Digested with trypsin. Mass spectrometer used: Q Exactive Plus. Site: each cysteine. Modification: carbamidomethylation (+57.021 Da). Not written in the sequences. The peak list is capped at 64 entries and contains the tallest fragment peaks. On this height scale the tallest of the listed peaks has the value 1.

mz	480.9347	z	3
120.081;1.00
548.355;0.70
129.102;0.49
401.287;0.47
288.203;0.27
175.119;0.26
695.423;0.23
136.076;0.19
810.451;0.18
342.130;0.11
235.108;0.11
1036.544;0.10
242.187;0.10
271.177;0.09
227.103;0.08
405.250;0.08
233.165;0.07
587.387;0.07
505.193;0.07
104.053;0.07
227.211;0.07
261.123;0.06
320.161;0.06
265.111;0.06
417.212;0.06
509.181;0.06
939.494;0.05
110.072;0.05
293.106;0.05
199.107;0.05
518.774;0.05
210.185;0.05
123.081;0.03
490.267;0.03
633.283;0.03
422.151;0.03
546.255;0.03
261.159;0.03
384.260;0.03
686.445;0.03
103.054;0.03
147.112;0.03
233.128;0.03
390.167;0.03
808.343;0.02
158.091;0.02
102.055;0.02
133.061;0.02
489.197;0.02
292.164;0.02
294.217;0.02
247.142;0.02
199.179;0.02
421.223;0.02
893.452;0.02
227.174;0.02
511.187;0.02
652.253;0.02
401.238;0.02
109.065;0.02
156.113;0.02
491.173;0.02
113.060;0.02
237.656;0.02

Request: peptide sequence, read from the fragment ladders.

The precursor at m/z 480.9347, charge 3+, has a neutral mass of 1439.782 Da.

y ions read from the C-terminal end; the starting point is water plus a proton (19.018):
y1 175.119: +156.101 = R
y2 288.203: +113.084 = L/I
y3 401.287: +113.084 = L/I
y4 548.355: +147.068 = F
y5 695.423: +147.068 = F
y6 810.451: +115.028 = a gap consistent with D
y7 939.494: +129.043 = E
y8 1036.544: +97.050 = P
MH+ exceeds the last y ion by 404.25, corresponding to unidentified residues

b series, read from the N-terminus, starting from a proton (1.007):
b2 242.187: +241.180 = possibly K + L/I (order not shown)
b3 405.250: +163.063 = Y

These steps get as far as [gap 241.180]YPE[gap 115.028]FFLLR, leaving the gaps open. Each L may be isoleucine.

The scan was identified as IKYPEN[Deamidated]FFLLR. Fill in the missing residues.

IK weighs 241.179, for the gap of 241.180.
N[Deamidated] weighs 115.027, for the gap of 115.028.
Calculated mass 1439.781 Da; observed 1439.782 Da.

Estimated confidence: 99%
Assigned peaks: {"175.119": "y1 +R", "288.203": "y2 +L", "401.287": "y3 +L", "548.355": "y4 +F", "695.423": "y5 +F", "810.451": "y6 +N[Deamidated]", "939.494": "y7 +E", "1036.544": "y8 +P", "518.774": "y8++", "242.187": "b2 +IK", "405.250": "b3 +Y", "158.091": "y1-NH3", "271.177": "y2-NH3", "384.260": "y3-NH3", "199.107": "internal PE-CO", "199.179": "internal LL-CO", "227.103": "internal PE", "227.174": "internal LL", "233.128": "internal YP-CO", "233.165": "internal FL-CO", "261.123": "internal YP", "261.159": "internal FL", "292.164": "internal KY", "342.130": "internal PEN[Deamidated]", "390.167": "internal YPE", "489.197": "internal PEN[Deamidated]F", "505.193": "internal YPEN[Deamidated]", "102.055": "imm E", "120.081": "imm F", "136.076": "imm Y"}